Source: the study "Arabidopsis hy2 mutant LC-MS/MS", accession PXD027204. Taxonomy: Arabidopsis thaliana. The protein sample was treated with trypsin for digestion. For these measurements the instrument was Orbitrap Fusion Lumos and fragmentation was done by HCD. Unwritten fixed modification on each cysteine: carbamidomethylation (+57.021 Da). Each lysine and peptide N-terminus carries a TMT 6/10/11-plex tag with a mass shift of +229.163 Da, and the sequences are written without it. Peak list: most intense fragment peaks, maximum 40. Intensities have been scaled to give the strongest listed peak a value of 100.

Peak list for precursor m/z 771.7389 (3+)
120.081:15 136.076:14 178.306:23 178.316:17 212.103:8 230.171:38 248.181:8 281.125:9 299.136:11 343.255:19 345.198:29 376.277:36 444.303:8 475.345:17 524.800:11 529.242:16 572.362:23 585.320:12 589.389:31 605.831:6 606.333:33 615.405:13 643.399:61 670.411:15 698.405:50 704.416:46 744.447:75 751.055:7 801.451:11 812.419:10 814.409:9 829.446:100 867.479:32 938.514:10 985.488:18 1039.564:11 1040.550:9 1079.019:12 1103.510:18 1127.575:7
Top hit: NGPSLMPGGSFTAYN[Deamidated]NVK
Match confidence: 0.99
Next best: none in contention
Molecular formula: C97[13C]8H163N23[15N]2O31S
Share of listed intensity explained: 56%
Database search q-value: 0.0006
Residues whose order the peaks leave open: N1-S4, P7-G9
Peak identities:
| m/z | ion |
|---|---|
| 120.081 | Imm-F |
| 136.076 | Imm-Y |
| 212.103 | PGG internal |
| 230.171 | cleaved tag |
| 299.136 | PGGS internal |
| 376.277 | y1+ |
| 475.345 | y2+ |
| 572.362 | y3-NH3+ |
| 585.320 | b4+ |
| 589.389 | y3+ |
| 670.411 | a5+ |
| 698.405 | b5+ |
| 704.416 | y4+ |
| 801.451 | a6+ |
| 812.419 | b6-NH3+ |
| 829.446 | b6+ |
| 867.479 | y5+ |
| 938.514 | y6+ |
| 1039.564 | y7+ |
| 1040.550 | b9+ |
| 1127.575 | b10+ |